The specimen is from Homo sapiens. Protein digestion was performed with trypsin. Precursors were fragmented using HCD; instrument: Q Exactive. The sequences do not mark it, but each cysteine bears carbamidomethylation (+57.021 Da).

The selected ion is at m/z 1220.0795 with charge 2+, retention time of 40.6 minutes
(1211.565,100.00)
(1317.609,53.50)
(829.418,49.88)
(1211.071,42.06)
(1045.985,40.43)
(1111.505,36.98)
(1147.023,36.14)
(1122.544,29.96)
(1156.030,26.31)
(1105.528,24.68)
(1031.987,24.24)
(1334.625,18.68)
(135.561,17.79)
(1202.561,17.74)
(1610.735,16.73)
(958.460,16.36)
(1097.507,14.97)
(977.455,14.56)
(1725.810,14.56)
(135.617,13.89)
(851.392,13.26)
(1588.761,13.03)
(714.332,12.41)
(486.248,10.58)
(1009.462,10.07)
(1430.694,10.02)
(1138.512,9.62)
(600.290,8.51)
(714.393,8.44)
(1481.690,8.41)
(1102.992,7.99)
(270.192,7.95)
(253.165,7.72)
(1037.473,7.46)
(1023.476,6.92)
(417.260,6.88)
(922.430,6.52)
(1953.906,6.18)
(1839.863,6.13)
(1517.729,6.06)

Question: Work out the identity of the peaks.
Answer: 253.165: b2-NH3, 270.192: b2, 417.260: b3, 486.248: y4, 600.290: y5, 714.332: y6, 714.393: b6, 829.418: b7, 851.392: y7, 922.430: y8, 958.460: b8, 977.455: b17^2, 1009.462: y9, 1037.473: b18-NH3^2, 1045.985: b18^2, 1102.992: b19-NH3^2, 1105.528: b9, 1111.505: b19^2, 1122.544: y10, 1138.512: b20-NH3^2, 1147.023: b20^2, 1211.071: precursor-H2O^2, 1211.565: precursor-NH3^2, 1317.609: b11, 1334.625: y12, 1430.694: b12, 1481.690: y13, 1517.729: b13, 1588.761: b14, 1610.735: y14, 1725.810: b15, 1839.863: b16, 1953.906: b17

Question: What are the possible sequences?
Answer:
1. LRFPAEDEFPDLSAHNNHMAK (very high)

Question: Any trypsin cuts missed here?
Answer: The peptide has 1, after R2.

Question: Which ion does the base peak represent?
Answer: Ion precursor-NH3^2 is the peak at m/z 1211.565: the whole peptide after loss of ammonia.